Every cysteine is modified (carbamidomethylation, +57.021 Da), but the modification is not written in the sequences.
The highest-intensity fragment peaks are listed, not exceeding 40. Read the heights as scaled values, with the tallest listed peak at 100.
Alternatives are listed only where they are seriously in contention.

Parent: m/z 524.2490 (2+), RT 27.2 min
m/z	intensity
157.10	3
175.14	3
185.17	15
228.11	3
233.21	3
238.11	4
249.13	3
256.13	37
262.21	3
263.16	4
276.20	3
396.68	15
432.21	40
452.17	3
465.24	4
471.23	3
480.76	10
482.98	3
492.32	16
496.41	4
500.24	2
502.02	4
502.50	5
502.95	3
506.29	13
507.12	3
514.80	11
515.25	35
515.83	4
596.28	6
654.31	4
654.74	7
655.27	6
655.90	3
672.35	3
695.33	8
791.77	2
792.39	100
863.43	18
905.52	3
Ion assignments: y4 (465.24); y5 (596.28); y6 (695.33); y7 (792.39); y7^2+ (396.68); y8 (863.43); y8^2+ (432.21); y9^2+ (480.76); b2 (185.17); b3 (256.13); b5 (452.17); b3-H2O (238.11); a2 (157.10); a3 (228.11); precursor-H2O^2+ (515.25)
Shortlist:
  SPAPVMCTGK (99%)
Mods: only the fixed ones
Molecular formula: C43H74N12O14S2
Mass error: -5.2 ppm
Explained intensity: 72%
Measured neutral mass: 1046.483 Da

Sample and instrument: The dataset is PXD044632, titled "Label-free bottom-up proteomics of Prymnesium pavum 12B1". Material from Prymnesium parvum was analysed. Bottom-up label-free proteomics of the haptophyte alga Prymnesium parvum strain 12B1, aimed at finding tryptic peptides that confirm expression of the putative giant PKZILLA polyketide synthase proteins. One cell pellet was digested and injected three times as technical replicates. Recorded for this sample: strain: 12B1; material: lyophilized cell pellet; extract: tryptic peptides (urea/SDS lysate). Digestion protease: trypsin. Instrument: Orbitrap Fusion, CID. Fragment tolerance: 0.5 m/z.